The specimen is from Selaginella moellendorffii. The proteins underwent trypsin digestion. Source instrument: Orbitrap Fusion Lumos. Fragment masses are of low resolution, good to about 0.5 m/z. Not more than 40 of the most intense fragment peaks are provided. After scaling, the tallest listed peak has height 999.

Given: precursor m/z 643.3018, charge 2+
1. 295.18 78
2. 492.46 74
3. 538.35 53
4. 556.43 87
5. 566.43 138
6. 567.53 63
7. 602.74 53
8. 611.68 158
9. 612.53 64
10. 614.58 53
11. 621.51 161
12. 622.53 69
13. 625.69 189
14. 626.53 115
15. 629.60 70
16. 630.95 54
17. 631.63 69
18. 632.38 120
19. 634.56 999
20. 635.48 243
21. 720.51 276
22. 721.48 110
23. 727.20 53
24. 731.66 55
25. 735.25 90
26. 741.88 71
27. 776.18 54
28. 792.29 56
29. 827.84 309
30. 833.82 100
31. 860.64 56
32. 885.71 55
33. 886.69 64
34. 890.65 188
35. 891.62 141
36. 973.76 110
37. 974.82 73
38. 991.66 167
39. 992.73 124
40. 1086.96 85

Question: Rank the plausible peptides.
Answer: M(ox)FTGIVEEMGR
Conf.: 99%

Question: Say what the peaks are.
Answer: 492.46 y4, 621.51 y5, 720.51 y6, 890.65 y8, 991.66 y9, 295.18 b2, 566.43 b5, 538.35 a5, 634.56 precursor-H2O++, 567.53 b5 isotope, 622.53 y5 isotope, 721.48 y6 isotope, 992.73 y9 isotope